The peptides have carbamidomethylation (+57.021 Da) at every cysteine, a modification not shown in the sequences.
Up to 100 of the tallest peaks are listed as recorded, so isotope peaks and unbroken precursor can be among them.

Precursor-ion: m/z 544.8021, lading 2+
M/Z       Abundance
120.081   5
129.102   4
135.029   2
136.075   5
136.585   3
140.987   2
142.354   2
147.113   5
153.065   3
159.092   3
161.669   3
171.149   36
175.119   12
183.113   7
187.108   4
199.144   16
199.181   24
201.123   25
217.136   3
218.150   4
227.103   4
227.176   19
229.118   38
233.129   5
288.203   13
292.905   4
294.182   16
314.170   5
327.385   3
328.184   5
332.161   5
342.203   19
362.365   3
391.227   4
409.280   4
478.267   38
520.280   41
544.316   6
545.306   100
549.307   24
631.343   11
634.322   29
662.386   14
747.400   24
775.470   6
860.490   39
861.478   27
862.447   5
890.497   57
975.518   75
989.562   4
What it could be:
  IDLINPEFK (99%)
Modifications: none
Error: -1.6 ppm
Cleavages seen: 7 of 8
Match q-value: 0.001
Source protein: Retinoblastoma-like protein 2 (LOC113503846, A0A7E5WN52)
Position in protein: 214-222
Protein's organism: Trichoplusia ni
Neutral mass: 1087.590 Da
Order not shown by the fragments: P6-E7
Peak assignments: y(8) 975.518, y(4) 520.280, y(7) 860.490, b(2) 229.118, y(5) 634.322, a(2) 201.123, y(6) 747.400, int(LI-CO) 199.181, b(3) 342.203, int(LI) 227.176, y(2) 294.182, immonium F 120.081, y(1) 147.113, y(1)-H2O 129.102, int(PE) 227.103

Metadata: Organisms in this study: Spodoptera frugiperda and Trichoplusia ni. Sample conditions: strain: High Five; material: cells; extract: tryptic peptides, high pH reversed-phase prefractionated; method: MaxQuant Andromeda peak list, HCD FTMS. Enzyme used for proteolysis: trypsin. Multiply charged fragments may be listed at their singly charged m/z, since the data were charge-deconvoluted.